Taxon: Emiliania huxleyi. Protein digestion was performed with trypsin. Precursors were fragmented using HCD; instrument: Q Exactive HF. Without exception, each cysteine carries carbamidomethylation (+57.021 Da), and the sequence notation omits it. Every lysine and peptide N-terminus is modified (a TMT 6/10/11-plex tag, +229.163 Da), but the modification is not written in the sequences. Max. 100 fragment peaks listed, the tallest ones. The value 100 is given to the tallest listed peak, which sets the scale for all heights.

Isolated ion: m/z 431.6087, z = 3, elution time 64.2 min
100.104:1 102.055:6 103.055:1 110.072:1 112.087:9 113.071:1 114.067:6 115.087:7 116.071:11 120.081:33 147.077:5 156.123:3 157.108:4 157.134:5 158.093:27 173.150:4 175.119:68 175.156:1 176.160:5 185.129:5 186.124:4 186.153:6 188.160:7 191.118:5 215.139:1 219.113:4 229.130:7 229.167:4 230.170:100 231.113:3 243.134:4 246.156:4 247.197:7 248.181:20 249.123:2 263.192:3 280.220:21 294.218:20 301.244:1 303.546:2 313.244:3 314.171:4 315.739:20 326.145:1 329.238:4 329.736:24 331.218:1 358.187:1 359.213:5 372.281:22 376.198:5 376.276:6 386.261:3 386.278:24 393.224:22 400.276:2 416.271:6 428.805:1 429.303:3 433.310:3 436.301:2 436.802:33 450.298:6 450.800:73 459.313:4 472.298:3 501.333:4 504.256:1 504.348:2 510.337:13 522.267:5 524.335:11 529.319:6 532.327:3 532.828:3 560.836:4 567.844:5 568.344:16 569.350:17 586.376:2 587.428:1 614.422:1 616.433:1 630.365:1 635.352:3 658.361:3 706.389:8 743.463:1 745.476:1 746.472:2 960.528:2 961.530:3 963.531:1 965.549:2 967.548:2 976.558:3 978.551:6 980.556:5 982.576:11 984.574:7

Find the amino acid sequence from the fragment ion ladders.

The precursor, m/z 431.6087 with charge state 3+, has neutral mass 1291.804 Da.

y series, reading in from the C-terminus, initial value water plus a proton (19.018):
y1 175.119: +156.101 = R
y2 246.156: +71.037 = A
y3 393.224: +147.068 = F
y4 522.267: +129.043 = E
y5 635.352: +113.085 = L/I
y6 706.389: +71.037 = A
Mass difference, last y ion to MH+: 586.42 = K(+229.16) with the terminal +229.16

The assignment is KALEFAR, and calculation gives its mass as 1291.802 Da. Caveat: nothing in these steps tells L from I.

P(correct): 99%
Assigned peaks:
102.055  immonium E
112.087  immonium R-NH3
120.081  immonium F
157.108  y(1)-H2O
158.093  y(1)-NH3
175.119  y(1)
229.130  y(2)-NH3
230.170  whole tag
246.156  y(2)
294.218  b(1)^2
314.171  int ALE
329.736  b(2)^2
376.198  y(3)-NH3
386.278  b(3)^2
393.224  y(3)
450.800  b(4)^2
504.256  y(4)-H2O
522.267  y(4)
524.335  b(5)^2
587.428  b(1)
635.352  y(5)
706.389  y(6)